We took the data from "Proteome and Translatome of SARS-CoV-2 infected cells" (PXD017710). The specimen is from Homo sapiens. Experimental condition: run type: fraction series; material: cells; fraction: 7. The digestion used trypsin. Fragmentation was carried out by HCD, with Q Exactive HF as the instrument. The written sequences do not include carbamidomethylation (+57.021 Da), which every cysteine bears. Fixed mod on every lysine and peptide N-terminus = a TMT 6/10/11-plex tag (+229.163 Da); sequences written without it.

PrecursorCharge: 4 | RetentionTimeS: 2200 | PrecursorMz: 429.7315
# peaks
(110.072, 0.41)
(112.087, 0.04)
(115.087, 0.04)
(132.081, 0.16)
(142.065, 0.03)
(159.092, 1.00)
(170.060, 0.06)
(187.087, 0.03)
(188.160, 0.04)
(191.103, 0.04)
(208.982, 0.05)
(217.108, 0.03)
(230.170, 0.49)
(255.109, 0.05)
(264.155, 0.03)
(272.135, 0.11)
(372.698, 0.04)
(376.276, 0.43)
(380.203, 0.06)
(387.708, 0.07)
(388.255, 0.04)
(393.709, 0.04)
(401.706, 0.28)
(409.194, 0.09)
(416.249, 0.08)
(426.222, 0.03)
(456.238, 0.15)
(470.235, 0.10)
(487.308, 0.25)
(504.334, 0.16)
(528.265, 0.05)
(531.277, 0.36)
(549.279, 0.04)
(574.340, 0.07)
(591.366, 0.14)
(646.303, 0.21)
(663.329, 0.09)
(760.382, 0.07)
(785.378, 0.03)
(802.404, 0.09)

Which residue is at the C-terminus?
Lysine (K).

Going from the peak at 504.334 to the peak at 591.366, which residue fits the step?
A difference of 87.032 is observed; it matches serine (S), residue mass 87.032.

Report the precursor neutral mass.
By the relation M = (m/z − 1.00728) × 4, M is 1714.897 Da.

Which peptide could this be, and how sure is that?
WDDRHWSQK, probability 99%

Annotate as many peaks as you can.
Imm-W (159.092) | intact tag (230.170) | y(1) (376.276) | Imm-H (110.072) | b(2) (531.277) | b(4)++ (401.706) | y(2)-NH3 (487.308) | b(3) (646.303) | y(2) (504.334) | y(3) (591.366) | int. DR (272.135) | b(5)++ (470.235) | int. DRH (409.194) | b(4) (802.404) | b(1) (416.249) | y(3)-NH3 (574.340) | a(1) (388.255) | Imm-R-NH3 (112.087) | b(4)-NH3 (785.378)